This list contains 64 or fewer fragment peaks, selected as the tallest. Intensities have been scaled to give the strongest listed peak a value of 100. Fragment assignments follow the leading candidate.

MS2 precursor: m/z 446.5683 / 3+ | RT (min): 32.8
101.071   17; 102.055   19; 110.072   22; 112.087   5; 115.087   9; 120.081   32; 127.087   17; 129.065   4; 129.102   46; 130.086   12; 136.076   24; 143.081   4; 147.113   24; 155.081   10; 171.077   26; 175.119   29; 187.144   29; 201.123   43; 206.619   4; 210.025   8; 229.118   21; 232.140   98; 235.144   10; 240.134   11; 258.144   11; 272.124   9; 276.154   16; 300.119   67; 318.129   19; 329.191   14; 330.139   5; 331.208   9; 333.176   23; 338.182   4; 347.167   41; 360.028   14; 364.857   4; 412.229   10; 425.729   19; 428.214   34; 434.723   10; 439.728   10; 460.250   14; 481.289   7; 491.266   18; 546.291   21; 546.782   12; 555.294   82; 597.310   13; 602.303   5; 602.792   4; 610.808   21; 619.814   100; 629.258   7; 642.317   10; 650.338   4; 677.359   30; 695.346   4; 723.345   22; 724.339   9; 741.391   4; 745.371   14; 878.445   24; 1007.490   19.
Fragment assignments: {"y1": 175.12, "y2": 232.14, "y3": 347.17, "y4": 460.25, "y5": 597.31, "y7²⁺": 434.72, "y8²⁺": 491.27, "y9²⁺": 555.29, "y10²⁺": 619.81, "b2": 229.12, "b6": 741.39, "b7": 878.45, "b7²⁺": 439.73, "y3-NH3": 330.14, "y9-H2O²⁺": 546.29, "y9-NH3²⁺": 546.78, "y10-H2O²⁺": 610.81, "a2": 201.12, "immonium Q": 101.07, "immonium E": 102.06, "immonium H": 110.07, "immonium R-NH3": 112.09}
Best candidate: VEQIRDHIN(+0.98)GR (very high, 99%)
PTMs: deamidation on N9; Molecular formula: C55H92N20O19; Error: -1.3 ppm; Intensity explained: 49%; Protein: Laminin subunit beta-3 (LAMB3, Q13751); Residues: 1154-1164; Protein's organism: Homo sapiens; Measured neutral mass: 1336.683 Da; Residues the ladder does not order: R5-D6

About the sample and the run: The sample analysed here came from Homo sapiens. Sample details: material: lung tissue; clinical group: adjacent non-malignant lung tissue; method: nanoLC-MS/MS, Q Exactive Plus, data-dependent, label-free. Digestion protease: trypsin. Fragmentation used: HCD.